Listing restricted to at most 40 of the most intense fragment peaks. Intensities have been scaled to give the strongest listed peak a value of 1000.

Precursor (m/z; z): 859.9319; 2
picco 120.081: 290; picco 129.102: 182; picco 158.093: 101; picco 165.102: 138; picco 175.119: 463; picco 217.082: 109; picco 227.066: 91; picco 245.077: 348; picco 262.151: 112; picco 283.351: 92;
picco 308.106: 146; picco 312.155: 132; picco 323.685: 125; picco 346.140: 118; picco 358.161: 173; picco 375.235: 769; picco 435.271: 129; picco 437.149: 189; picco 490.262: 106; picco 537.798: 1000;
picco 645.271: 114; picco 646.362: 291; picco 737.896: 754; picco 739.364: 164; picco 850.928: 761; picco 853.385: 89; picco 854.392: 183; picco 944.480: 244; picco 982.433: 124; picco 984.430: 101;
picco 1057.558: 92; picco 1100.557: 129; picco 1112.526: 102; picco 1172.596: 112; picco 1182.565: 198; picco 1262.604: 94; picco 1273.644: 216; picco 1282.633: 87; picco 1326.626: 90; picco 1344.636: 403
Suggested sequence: EDIATDISLDRDLSR
Reliability: 99%
Next best: none
Formula: C70H119N21O29 | Error: +0.6 ppm | Share of listed intensity explained: 69% | Bonds covered: 8 of 14 | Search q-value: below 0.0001 | Protein's organism: Dicentrarchus labrax | Measured neutral mass: 1717.849 Da
Peak labels: 158.093 (y1-NH3+), 175.119 (y1+), 217.082 (a2+), 227.066 (b2-H2O+), 245.077 (b2+), 262.151 (y2+), 358.161 (b3+), 375.235 (y3+), 490.262 (y4+), 537.798 (y9++), 645.271 (b6+), 646.362 (y5+), 737.896 (y13++), 850.928 (parent-H2O++), 944.480 (y8-NH3+), 1057.558 (y9-NH3+), 1172.596 (y10-NH3+), 1273.644 (y11-NH3+), 1326.626 (b12-H2O+), 1344.636 (b12+)

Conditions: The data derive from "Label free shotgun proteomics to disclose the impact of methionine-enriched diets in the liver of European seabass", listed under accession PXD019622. Sample: Dicentrarchus labrax. Recorded for this sample: material: liver; time: 85 days of feeding. The digestion used trypsin. Instrument = Q Exactive.